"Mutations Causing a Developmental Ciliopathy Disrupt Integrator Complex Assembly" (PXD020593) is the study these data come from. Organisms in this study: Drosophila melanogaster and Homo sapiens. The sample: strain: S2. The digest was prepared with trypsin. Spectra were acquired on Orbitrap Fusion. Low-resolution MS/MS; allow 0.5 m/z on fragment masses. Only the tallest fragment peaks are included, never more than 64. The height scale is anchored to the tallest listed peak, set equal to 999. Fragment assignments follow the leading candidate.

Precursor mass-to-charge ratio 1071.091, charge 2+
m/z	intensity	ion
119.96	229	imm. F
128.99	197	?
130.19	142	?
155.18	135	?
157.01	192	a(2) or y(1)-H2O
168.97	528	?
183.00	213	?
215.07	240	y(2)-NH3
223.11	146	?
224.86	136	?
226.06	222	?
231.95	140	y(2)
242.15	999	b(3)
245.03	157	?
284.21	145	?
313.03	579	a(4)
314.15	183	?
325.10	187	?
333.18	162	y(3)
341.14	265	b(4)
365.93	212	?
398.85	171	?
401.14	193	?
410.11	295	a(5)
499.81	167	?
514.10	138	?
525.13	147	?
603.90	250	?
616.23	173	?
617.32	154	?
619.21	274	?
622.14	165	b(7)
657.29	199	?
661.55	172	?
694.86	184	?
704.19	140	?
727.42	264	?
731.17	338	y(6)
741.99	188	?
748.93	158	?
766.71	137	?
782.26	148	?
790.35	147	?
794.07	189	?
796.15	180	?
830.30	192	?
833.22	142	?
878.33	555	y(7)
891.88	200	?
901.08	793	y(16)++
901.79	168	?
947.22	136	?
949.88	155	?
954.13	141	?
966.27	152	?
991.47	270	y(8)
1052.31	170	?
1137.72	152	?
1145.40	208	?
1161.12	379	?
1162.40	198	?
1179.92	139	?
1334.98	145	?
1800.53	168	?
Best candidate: ALGVPALQDDGLIFLWVTGR - 90%
Mods: none
Monoisotopic mass: 2140.1681 Da
Bonds covered: 8 of 19
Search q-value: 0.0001
From protein: N(6)-adenosine-methyltransferase MT-A70-like protein (Mettl3, Q9VCE6)
Protein positions: 434-453
Taxon: Drosophila melanogaster